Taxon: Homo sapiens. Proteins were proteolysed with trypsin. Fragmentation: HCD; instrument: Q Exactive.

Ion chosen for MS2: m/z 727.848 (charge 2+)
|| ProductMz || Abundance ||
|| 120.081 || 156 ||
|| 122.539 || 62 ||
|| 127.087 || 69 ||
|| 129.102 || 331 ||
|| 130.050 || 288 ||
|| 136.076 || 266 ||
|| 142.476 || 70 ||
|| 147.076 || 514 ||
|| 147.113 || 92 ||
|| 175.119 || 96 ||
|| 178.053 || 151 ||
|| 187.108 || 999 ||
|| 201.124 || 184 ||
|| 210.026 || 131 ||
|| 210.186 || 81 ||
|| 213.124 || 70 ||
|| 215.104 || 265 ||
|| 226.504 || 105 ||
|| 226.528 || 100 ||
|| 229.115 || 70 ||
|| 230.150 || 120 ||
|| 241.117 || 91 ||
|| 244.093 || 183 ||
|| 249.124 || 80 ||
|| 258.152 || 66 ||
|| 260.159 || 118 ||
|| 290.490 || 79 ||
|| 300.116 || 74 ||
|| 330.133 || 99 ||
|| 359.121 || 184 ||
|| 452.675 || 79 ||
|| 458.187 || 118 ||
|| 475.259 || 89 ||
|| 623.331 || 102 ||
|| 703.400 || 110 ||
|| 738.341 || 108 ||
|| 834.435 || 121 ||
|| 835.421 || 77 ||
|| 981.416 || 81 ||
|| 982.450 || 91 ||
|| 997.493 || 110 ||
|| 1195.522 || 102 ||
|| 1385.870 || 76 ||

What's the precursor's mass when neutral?
1453.681 Da. Working: subtract the proton mass 1.00728 from the m/z, then multiply by 2.

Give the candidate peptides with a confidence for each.
DVDGAYMTKVDLQ, 99%

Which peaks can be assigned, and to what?
130.050  y1-NH3
136.076  imm(Y)
147.076  y1
187.108  a2
215.104  b2
230.150  internal TK
244.093  internal DGA
260.159  y2
330.133  b3
458.187  b5
703.400  y6
834.435  y7
981.416  b9
997.493  y8
1195.522  b11

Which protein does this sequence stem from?
Keratin, type II cytoskeletal 1 (KRT1, P04264), residues 290 to 302.